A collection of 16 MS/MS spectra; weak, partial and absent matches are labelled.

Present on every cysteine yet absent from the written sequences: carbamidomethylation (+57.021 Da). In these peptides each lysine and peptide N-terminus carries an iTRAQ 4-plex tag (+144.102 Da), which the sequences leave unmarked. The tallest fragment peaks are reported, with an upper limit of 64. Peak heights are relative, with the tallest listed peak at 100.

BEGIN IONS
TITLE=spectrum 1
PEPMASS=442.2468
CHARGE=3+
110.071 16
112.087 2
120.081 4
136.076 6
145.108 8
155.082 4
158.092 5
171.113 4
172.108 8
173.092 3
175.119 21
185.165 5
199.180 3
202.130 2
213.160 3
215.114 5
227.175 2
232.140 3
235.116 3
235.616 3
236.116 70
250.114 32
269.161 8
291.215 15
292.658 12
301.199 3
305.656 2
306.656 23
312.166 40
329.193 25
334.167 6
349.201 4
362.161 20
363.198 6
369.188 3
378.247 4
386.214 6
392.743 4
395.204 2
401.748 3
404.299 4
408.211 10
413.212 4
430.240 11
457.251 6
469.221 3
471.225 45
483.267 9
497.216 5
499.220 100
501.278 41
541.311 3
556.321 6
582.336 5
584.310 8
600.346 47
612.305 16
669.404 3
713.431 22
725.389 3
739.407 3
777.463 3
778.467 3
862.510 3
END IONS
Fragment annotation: 175.12: y1+; 232.14: y2+; 329.19: y3+; 430.24: y4+; 501.28: y5+; 600.35: y6+; 713.43: y7+; 202.13: b1+; 362.16: b2+; 499.22: b3+; 250.11: b3++; 612.31: b4+; 306.66: b4++; 725.39: b5+; 363.20: b5++; 158.09: y1-NH3+; 215.11: y2-NH3+; 312.17: y3-NH3+; 413.21: y4-NH3+; 483.27: y5-H2O+; 582.34: y6-H2O+; 334.17: a2+; 471.23: a3+; 584.31: a4+; 155.08: int PG; 171.11: int VA; 173.09: int AT; 185.17: int LV-CO; 199.18: int LL-CO; 213.16: int LV; 227.18: int LL; 110.07: immonium H; 112.09: immonium R-NH3; 145.11: cleaved tag
Candidate: GCHLLVATPGR
Probability: 0.99
Other candidates: n/a
Observed mass: 1323.719 Da

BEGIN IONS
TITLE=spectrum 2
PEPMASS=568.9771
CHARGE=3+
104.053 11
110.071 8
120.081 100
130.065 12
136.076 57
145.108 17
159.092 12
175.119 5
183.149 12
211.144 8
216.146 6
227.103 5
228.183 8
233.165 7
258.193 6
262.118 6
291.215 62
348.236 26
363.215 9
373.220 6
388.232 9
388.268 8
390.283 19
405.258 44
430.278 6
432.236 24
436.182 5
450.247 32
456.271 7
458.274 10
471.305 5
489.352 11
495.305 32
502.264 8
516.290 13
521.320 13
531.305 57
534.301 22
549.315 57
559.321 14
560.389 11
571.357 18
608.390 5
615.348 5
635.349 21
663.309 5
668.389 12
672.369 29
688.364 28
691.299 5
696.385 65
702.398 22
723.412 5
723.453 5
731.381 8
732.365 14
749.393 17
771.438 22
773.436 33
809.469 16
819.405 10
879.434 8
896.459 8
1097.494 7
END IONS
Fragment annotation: 291.22: y1+; 405.26: y2+; 534.30: y3+; 635.35: y4+; 749.39: y5+; 896.46: y6+; 216.15: b1+; 363.22: b2+; 450.25: b3+; 549.32: b4+; 696.39: b5+; 809.47: b6+; 388.23: y2-NH3+; 516.29: y3-H2O+; 731.38: y5-H2O+; 732.37: y5-NH3+; 879.43: y6-NH3+; 432.24: b3-H2O+; 531.31: b4-H2O+; 521.32: a4+; 668.39: a5+; 262.12: int FN; 120.08: immonium F; 145.11: cleaved tag
Candidate: AFSVFLFNTENK
Probability: 0.99
Other candidates: n/a
Observed mass: 1703.909 Da

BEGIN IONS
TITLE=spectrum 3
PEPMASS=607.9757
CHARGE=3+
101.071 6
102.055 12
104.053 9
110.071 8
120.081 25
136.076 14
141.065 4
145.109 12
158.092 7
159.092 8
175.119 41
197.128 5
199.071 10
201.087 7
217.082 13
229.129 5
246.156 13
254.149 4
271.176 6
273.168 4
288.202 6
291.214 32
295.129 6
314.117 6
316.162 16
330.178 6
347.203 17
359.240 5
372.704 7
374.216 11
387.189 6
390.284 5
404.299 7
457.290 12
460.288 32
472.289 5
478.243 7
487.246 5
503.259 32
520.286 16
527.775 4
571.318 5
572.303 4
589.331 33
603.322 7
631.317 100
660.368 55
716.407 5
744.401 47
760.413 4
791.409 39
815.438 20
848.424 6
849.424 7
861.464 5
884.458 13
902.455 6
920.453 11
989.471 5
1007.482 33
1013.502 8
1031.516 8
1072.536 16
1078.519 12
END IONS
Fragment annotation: 175.12: y1+; 347.20: y3+; 460.29: y4+; 589.33: y5+; 660.37: y6+; 791.41: y7+; 920.45: y8+; 1007.48: y9+; 1078.52: y10+; 246.16: b1+; 374.22: b2+; 503.26: b3+; 631.32: b4+; 744.40: b5+; 815.44: b6+; 1031.52: b8+; 158.09: y1-NH3+; 229.13: y2-NH3+; 330.18: y3-NH3+; 571.32: y5-H2O+; 572.30: y5-NH3+; 989.47: y9-H2O+; 884.46: b7-H2O+; 1013.50: b8-H2O+; 603.32: a4+; 716.41: a5+; 199.07: int SE-H2O; 201.09: int AE; 217.08: int SE; 101.07: immonium Q; 102.06: immonium E; 104.05: immonium M; 145.11: cleaved tag
Candidate: TQEQLASEMAELTAR
Probability: 0.99
Other candidates: n/a
Observed mass: 1820.905 Da

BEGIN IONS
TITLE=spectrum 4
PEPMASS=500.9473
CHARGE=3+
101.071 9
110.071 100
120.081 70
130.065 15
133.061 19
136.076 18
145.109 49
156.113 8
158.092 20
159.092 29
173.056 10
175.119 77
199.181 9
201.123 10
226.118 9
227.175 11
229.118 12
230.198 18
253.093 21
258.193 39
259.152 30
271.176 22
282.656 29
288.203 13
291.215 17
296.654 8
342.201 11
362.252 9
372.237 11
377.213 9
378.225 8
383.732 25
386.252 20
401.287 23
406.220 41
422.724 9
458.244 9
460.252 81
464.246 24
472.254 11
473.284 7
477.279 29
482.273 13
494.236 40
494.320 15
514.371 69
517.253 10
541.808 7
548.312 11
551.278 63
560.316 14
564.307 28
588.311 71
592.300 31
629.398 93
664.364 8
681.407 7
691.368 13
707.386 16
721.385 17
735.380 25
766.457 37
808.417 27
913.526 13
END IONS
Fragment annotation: 175.12: y1+; 288.20: y2+; 401.29: y3+; 514.37: y4+; 629.40: y5+; 766.46: y6+; 383.73: y6++; 913.53: y7+; 258.19: b1+; 460.25: b3+; 588.31: b4+; 735.38: b5+; 494.24: b7++; 158.09: y1-NH3+; 271.18: y2-NH3+; 230.20: a1+; 560.32: a4+; 707.39: a5+; 199.18: int IL-CO; 201.12: int DI-CO; 227.18: int IL; 229.12: int DI; 253.09: int HD; 342.20: int DIL; 101.07: immonium Q; 110.07: immonium H; 120.08: immonium F; 145.11: cleaved tag
Candidate: LSDQFHDILIR
Probability: 0.99
Other candidates: n/a
Observed mass: 1499.820 Da

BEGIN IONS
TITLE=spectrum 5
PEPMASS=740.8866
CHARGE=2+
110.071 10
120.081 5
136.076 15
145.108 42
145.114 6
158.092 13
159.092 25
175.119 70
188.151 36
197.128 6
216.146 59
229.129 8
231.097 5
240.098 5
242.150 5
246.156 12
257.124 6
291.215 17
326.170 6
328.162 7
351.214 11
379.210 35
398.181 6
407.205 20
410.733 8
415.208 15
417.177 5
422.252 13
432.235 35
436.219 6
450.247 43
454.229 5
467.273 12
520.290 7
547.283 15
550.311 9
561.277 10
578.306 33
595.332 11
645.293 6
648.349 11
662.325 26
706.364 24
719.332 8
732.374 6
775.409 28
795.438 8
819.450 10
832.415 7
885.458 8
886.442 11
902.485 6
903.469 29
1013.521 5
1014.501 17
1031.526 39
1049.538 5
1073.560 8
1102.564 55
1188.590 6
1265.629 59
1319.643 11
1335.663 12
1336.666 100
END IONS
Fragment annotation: 175.12: y1+; 246.16: y2+; 432.24: y3+; 561.28: y4+; 662.33: y5+; 775.41: y6+; 903.47: y7+; 1031.53: y8+; 1102.56: y9+; 1265.63: y10+; 216.15: b1+; 379.21: b2+; 450.25: b3+; 578.31: b4+; 706.36: b5+; 819.45: b6+; 1049.54: b8+; 158.09: y1-NH3+; 229.13: y2-NH3+; 415.21: y3-NH3+; 645.29: y5-NH3+; 885.46: y7-H2O+; 886.44: y7-NH3+; 1013.52: y8-H2O+; 1014.50: y8-NH3+; 902.49: b7-H2O+; 188.15: a1+; 351.21: a2+; 422.25: a3+; 550.31: a4+; 732.37: precursor-NH3++; 231.10: int TE; 242.15: int QL; 257.12: int QQ; 328.16: int AQQ; 417.18: int TEW; 136.08: immonium Y; 159.09: immonium W; 145.11: cleaved tag
Candidate: AYAQQLTEWAR
Probability: 0.99
Other candidates: n/a
Observed mass: 1479.759 Da

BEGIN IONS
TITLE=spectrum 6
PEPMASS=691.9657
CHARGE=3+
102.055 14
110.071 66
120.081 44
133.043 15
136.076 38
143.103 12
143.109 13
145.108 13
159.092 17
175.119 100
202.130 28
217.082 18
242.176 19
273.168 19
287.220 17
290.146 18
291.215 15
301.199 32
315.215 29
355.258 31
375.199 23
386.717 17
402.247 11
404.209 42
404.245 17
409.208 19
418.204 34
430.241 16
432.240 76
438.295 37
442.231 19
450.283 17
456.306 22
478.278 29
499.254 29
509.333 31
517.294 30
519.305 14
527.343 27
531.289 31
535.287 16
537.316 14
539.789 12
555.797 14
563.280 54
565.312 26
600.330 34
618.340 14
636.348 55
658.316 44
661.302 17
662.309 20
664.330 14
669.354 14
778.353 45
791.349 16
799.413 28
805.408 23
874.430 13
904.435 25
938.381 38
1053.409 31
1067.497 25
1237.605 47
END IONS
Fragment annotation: 175.12: y1+; 290.15: y2+; 418.20: y3+; 531.29: y4+; 778.35: y6+; 938.38: y7+; 1053.41: y8+; 202.13: b1+; 301.20: b2+; 432.24: b3+; 563.28: b4+; 805.41: b6+; 874.43: b7-H2O+; 404.25: a3+; 535.29: a4+; 102.06: immonium E; 133.04: immonium C(cam); 145.11: cleaved tag
Candidate: GVMMELSEDCSCIQDR
Probability: 0.99
Other candidates: n/a
Observed mass: 2072.875 Da

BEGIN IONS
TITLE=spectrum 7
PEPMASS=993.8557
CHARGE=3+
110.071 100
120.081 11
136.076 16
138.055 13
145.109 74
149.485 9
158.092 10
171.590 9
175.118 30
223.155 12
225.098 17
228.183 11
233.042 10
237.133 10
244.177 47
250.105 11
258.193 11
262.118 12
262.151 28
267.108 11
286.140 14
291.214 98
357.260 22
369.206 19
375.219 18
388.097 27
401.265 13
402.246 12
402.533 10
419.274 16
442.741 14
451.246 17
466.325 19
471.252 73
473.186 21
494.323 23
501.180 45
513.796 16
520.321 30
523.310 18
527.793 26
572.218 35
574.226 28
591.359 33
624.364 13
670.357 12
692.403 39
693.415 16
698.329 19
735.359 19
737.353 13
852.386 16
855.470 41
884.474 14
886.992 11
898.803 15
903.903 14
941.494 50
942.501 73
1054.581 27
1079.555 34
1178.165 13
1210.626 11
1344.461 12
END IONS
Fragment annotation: 291.21: y1+; 419.27: y2+; 520.32: y3+; 591.36: y4+; 692.40: y5+; 855.47: y6+; 942.50: y7+; 1079.56: y8+; 244.18: b1+; 357.26: b2+; 494.32: b3+; 369.21: b5++; 884.47: b6+; 442.74: b6++; 941.49: b7+; 471.25: b7++; 1054.58: b8+; 527.79: b8++; 670.36: b11++; 401.27: y2-H2O+; 402.25: y2-NH3+; 466.33: a3+; 225.10: int HS; 237.13: int VH; 262.12: int NF; 267.11: int HE; 286.14: int VEG; 110.07: immonium H; 120.08: immonium F; 136.08: immonium Y; 145.11: cleaved tag
Candidate: VIHENFGIVEGLM(ox)TTVHSYTATQK
Probability: 0.99
Other candidates: n/a
Observed mass: 2978.545 Da

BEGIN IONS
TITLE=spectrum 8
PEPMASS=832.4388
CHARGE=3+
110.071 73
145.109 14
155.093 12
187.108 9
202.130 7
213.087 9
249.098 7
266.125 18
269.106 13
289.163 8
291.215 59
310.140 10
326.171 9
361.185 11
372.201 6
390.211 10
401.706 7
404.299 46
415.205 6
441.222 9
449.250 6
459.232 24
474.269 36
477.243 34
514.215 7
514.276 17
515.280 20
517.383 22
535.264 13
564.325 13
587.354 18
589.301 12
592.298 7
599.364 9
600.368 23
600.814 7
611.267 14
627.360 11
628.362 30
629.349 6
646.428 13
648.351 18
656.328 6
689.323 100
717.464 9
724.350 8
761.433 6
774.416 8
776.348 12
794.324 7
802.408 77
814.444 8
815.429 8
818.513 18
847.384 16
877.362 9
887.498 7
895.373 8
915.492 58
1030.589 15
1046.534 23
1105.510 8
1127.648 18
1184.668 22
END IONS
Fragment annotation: 291.22: y1+; 404.30: y2+; 517.38: y3+; 646.43: y4+; 717.46: y5+; 818.51: y6+; 1030.59: y8+; 1127.65: y9+; 564.33: y9++; 1184.67: y10+; 202.13: b1+; 289.16: b2+; 390.21: b3+; 477.24: b4+; 689.32: b6+; 802.41: b7+; 915.49: b8+; 1046.53: b9+; 592.30: b10++; 656.33: b11++; 648.35: y11-NH3++; 372.20: b3-H2O+; 459.23: b4-H2O+; 449.25: a4+; 774.42: a7+; 887.50: a8+; 213.09: int PD; 266.13: int HQ; 269.11: int MH; 310.14: int PPD; 326.17: int PDL; 514.22: int PDTAE; 611.27: int PPDTAE; 110.07: immonium H; 145.11: cleaved tag
Candidate: GSTSPDLLMHQGPPDTAEIIK
Probability: 0.99
Other candidates: n/a
Observed mass: 2494.295 Da

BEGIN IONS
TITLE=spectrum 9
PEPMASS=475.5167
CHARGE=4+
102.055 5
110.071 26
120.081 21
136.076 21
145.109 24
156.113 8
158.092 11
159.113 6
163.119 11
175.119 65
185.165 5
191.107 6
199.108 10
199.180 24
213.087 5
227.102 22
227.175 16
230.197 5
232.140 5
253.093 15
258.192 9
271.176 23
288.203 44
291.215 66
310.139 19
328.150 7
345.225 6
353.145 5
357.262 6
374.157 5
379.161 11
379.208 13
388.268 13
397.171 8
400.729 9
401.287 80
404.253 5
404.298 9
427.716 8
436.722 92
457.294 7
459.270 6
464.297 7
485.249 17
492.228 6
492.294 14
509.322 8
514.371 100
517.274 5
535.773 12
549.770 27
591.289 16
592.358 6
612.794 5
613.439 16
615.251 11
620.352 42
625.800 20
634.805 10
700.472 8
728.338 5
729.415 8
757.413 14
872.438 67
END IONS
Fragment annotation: 175.12: y1+; 288.20: y2+; 401.29: y3+; 514.37: y4+; 613.44: y5+; 700.47: y6+; 258.19: b1+; 345.23: b2+; 492.29: b3+; 620.35: b4+; 757.41: b5+; 379.21: b5++; 872.44: b6+; 436.72: b6++; 485.25: b7++; 549.77: b8++; 158.09: y1-NH3+; 271.18: y2-NH3+; 427.72: b6-H2O++; 591.29: b9-H2O++; 634.81: b10-H2O++; 230.20: a1+; 464.30: a3+; 592.36: a4+; 729.42: a5+; 199.11: int PE-CO; 199.18: int LI-CO; 213.09: int DP; 227.10: int PE; 227.18: int LI; 253.09: int HD; 310.14: int PET-H2O; 328.15: int PET; 102.06: immonium E; 110.07: immonium H; 120.08: immonium F; 145.11: cleaved tag
Candidate: LSFQHDPETSVLILR
Probability: 0.99
Other candidates: n/a
Observed mass: 1898.038 Da

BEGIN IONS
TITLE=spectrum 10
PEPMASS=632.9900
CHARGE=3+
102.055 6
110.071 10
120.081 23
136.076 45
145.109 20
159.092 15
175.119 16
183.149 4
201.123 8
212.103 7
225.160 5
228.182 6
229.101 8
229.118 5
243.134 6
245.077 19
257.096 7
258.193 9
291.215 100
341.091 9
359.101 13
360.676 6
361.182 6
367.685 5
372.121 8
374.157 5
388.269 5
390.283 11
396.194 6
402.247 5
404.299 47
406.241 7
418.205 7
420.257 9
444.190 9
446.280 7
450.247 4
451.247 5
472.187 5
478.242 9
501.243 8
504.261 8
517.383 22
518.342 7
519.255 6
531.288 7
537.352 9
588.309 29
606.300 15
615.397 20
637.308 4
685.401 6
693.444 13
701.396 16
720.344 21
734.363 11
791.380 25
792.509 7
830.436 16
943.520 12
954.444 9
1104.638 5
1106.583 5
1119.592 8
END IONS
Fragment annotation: 175.12: y1+; 361.18: y3+; 531.29: y5+; 588.31: y6+; 701.40: y7+; 830.44: y8+; 943.52: y9+; 1106.58: y10+; 478.24: b3+; 606.30: b4+; 720.34: b5+; 791.38: b6+; 954.44: b7+; 450.25: a3+; 102.06: immonium E; 120.08: immonium F; 136.08: immonium Y; 145.11: cleaved tag
Candidate: DAFQNAYLELGGLGER
Probability: 0.99
Other candidates: n/a
Observed mass: 1895.948 Da

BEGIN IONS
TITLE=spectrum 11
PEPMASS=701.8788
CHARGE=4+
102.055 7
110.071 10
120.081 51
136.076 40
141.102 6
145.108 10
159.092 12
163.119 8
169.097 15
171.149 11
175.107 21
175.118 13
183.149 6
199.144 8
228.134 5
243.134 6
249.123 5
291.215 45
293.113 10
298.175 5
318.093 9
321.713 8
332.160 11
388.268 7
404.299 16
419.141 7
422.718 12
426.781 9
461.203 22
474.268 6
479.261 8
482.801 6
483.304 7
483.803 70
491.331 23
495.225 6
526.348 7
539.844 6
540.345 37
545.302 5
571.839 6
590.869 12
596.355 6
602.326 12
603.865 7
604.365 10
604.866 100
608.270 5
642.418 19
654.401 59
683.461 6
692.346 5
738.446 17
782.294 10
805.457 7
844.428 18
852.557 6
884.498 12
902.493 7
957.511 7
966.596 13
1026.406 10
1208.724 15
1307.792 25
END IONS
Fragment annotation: 175.11: y2+; 642.42: b4+; 321.71: b4++; 852.56: b6+; 426.78: b6++; 966.60: b7+; 483.80: b7++; 540.35: b8++; 1208.72: b9+; 604.87: b9++; 1307.79: b10+; 654.40: b10++; 738.45: b12++; 884.50: b14++; 596.36: b9-NH3++; 141.10: int PA-CO; 169.10: int PA; 171.15: int VV-CO; 199.14: int VV; 228.13: int LN; 243.13: int LE; 249.12: int FT; 293.11: int YE; 318.09: int SDD; 332.16: int PAY; 419.14: int TSDD; 461.20: int PAYE; 608.27: int PAYEF; 102.06: immonium E; 120.08: immonium F; 136.08: immonium Y; 145.11: cleaved tag
Candidate: KGPAPLNLEVPAYEFTSDDVVVVG
Probability: 0.90
Other candidates: n/a
Observed mass: 2803.486 Da

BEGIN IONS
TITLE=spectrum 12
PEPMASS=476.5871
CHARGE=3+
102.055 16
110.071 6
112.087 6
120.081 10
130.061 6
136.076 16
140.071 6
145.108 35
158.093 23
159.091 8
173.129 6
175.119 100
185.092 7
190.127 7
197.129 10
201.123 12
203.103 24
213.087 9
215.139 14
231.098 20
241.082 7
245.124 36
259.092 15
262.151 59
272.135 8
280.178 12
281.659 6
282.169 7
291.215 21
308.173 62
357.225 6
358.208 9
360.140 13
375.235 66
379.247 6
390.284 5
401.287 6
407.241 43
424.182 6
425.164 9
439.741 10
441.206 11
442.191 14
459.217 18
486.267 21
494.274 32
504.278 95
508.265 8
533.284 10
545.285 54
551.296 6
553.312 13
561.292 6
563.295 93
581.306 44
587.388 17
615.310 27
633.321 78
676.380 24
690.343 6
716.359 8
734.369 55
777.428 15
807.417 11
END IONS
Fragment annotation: 175.12: y1+; 262.15: y2+; 375.24: y3+; 504.28: y4+; 633.32: y5+; 734.37: y6+; 308.17: b1+; 407.24: b2+; 494.27: b3+; 581.31: b4+; 158.09: y1-NH3+; 245.12: y2-NH3+; 357.23: y3-H2O+; 358.21: y3-NH3+; 486.27: y4-H2O+; 615.31: y5-H2O+; 716.36: y6-H2O+; 563.30: b4-H2O+; 676.38: b5-H2O+; 777.43: b6-H2O+; 280.18: a1+; 379.25: a2+; 553.31: a4+; 173.13: int SL-CO; 197.13: int LT-H2O; 201.12: int SL; 203.10: int TE-CO; 213.09: int TE-H2O; 215.14: int LT; 231.10: int TE; 241.08: int EE-H2O; 259.09: int EE; 360.14: int TEE; 102.06: immonium E; 112.09: immonium R-NH3; 136.08: immonium Y; 145.11: cleaved tag
Candidate: YVSSLTEEISR
Probability: 0.99
Other candidates: n/a
Observed mass: 1426.739 Da

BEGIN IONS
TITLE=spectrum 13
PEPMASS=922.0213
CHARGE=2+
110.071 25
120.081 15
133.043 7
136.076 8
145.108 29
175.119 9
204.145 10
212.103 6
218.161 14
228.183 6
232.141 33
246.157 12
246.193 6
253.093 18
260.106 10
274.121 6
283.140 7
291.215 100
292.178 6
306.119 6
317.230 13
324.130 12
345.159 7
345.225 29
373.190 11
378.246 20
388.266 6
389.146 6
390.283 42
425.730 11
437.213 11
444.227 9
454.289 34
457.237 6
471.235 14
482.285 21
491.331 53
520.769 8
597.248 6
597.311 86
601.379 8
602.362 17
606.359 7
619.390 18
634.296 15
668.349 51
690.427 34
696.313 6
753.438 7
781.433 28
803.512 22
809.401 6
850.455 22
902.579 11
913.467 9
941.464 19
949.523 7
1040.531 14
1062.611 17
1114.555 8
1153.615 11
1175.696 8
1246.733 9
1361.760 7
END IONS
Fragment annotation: 291.22: y1+; 390.28: y2+; 491.33: y3+; 619.39: y4+; 690.43: y5+; 803.51: y6+; 902.58: y7+; 1062.61: y8+; 1175.70: y9+; 1246.73: y10+; 1361.76: y11+; 232.14: b1+; 345.23: b2+; 482.29: b3+; 597.31: b4+; 668.35: b5+; 781.43: b6+; 941.46: b7+; 471.24: b7++; 1040.53: b8+; 520.77: b8++; 1153.62: b9+; 601.38: y4-H2O+; 602.36: y4-NH3+; 204.15: a1+; 317.23: a2+; 454.29: a3+; 753.44: a6+; 913.47: a7+; 253.09: int HD; 260.11: int CV; 274.12: int LC; 324.13: int HDA; 345.16: int ALC; 373.19: int LCV; 437.21: int LHDA; 444.23: int ALCV; 110.07: immonium H; 133.04: immonium C(cam); 145.11: cleaved tag
Candidate: SLHDALCVLAQTVK
Probability: 0.99
Other candidates: n/a
Observed mass: 1842.028 Da

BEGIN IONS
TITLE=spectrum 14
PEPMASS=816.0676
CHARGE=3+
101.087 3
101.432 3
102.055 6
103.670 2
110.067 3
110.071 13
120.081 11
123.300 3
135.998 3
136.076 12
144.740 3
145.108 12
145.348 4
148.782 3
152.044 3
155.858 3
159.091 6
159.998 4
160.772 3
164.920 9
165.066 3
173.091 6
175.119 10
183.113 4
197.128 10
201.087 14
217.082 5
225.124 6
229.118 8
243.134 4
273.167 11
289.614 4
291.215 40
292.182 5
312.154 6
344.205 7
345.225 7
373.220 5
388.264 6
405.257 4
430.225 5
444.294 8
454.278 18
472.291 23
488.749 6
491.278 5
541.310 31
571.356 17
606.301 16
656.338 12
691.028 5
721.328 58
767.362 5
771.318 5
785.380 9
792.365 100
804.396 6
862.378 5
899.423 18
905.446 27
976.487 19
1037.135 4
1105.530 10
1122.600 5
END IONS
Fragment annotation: 291.22: y1+; 454.28: y2+; 541.31: y3+; 656.34: y4+; 785.38: y5+; 899.42: y6+; 273.17: b1+; 344.21: b2+; 491.28: b3+; 606.30: b4+; 721.33: b5+; 792.37: b6+; 905.45: b7+; 976.49: b8+; 1105.53: b9+; 767.36: y5-H2O+; 173.09: int AE-CO; 201.09: int AE; 217.08: int DT; 225.12: int EL-H2O; 229.12: int LD; 243.13: int EL; 102.06: immonium E; 120.08: immonium F; 136.08: immonium Y; 145.11: cleaved tag
Candidate: QAFDDAIAELDTLNEDSYK
Probability: 0.99
Other candidates: n/a
Observed mass: 2445.181 Da

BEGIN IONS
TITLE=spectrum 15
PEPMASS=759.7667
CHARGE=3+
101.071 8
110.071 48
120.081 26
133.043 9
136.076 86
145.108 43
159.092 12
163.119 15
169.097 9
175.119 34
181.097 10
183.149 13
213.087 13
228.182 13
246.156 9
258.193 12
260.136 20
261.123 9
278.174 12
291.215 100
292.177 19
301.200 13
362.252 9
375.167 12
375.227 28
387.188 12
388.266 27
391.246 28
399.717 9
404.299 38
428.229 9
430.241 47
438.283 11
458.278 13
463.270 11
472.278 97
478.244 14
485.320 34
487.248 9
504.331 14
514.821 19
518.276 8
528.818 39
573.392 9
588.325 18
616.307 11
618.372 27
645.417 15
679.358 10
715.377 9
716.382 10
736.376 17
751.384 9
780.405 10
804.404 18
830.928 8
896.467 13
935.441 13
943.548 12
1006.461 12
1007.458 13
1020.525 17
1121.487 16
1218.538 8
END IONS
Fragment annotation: 291.22: y1+; 404.30: y2+; 679.36: y4+; 780.41: y5+; 260.14: b1+; 645.42: b3+; 943.55: b6+; 472.28: b6++; 528.82: b7++; 716.38: y11-NH3++; 463.27: b6-H2O++; 133.04: immonium C(cam); 145.11: cleaved tag
Candidate: DLKPSNLLLNTTCDLK
Probability: 0.50
Other candidates: DLKPSNLLINTTCDLK, 0.50
The sequence fits with Ile and with Leu.
Observed mass: 2276.278 Da

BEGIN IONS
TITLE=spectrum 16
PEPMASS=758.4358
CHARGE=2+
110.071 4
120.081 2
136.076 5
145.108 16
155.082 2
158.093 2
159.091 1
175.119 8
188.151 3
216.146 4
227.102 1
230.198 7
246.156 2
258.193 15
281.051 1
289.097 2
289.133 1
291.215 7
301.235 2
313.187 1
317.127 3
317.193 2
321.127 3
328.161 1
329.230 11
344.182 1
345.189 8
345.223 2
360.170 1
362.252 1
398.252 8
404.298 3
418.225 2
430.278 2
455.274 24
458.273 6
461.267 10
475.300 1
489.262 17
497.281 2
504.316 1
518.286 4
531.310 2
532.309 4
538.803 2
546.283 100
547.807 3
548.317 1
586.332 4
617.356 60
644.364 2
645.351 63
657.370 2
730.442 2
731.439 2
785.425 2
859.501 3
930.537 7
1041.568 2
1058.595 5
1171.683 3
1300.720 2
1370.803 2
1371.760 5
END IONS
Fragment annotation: 175.12: y1+; 731.44: y7+; 859.50: y8+; 930.54: y9+; 1058.60: y10+; 1171.68: y11+; 1300.72: y12+; 216.15: b1+; 345.19: b2+; 458.27: b3+; 586.33: b4+; 657.37: b5+; 785.43: b6+; 158.09: y1-NH3+; 1041.57: y10-NH3+; 188.15: a1+; 317.19: a2+; 430.28: a3+; 145.11: cleaved tag
Candidate: AELQAQLAALSTR
Probability: 0.90
Other candidates: n/a
Observed mass: 1514.857 Da

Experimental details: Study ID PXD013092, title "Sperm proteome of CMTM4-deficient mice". This one is from Mus musculus. Experimental condition: material: sperm; itraq mix: Cmtm4 knockout and wild type. The digesting enzyme was trypsin. Mass spectrometer used: Q Exactive.